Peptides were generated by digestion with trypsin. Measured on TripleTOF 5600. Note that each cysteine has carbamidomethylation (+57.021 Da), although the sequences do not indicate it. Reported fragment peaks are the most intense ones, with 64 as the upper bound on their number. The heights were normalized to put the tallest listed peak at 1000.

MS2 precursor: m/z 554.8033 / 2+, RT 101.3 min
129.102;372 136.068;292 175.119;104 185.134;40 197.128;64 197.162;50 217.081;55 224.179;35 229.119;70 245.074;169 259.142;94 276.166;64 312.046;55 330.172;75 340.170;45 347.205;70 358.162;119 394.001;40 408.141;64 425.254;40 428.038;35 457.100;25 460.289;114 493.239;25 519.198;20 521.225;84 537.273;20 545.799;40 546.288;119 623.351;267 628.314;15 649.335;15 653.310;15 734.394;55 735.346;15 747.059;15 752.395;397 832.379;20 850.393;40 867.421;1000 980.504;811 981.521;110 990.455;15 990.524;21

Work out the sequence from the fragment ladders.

A precursor at m/z 554.8033 with charge 2+ means a neutral mass of 1107.592 Da.

y ions read from the C-terminal end; the starting point is water plus a proton (19.018):
y1 175.119: +156.101 = R
y2 276.166: +101.047 = T
y3 347.205: +71.039 = A
y4 460.289: +113.084 = L/I
y5 623.351: +163.062 = Y
y6 752.395: +129.044 = E
y7 867.421: +115.026 = D
y8 980.504: +113.083 = L/I
How far from the last y ion to MH+? 128.10 = K

KLDEYLATR is the matched peptide, and its calculated mass is 1107.592 Da. The ladders do not distinguish L from I.

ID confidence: very strong, 99%
Peak identities: y1 (175.119) | y2 (276.166) | y3 (347.205) | y4 (460.289) | y5 (623.351) | y6 (752.395) | y7 (867.421) | y8 (980.504) | y2-NH3 (259.142) | y7-NH3 (850.393) | b2-H2O (224.179) | precursor-H2O++ (545.799) | precursor-NH3++ (546.288) | LD internal (229.119) | LDE internal (358.162) | DEY internal (408.141) | LDEY internal (521.225)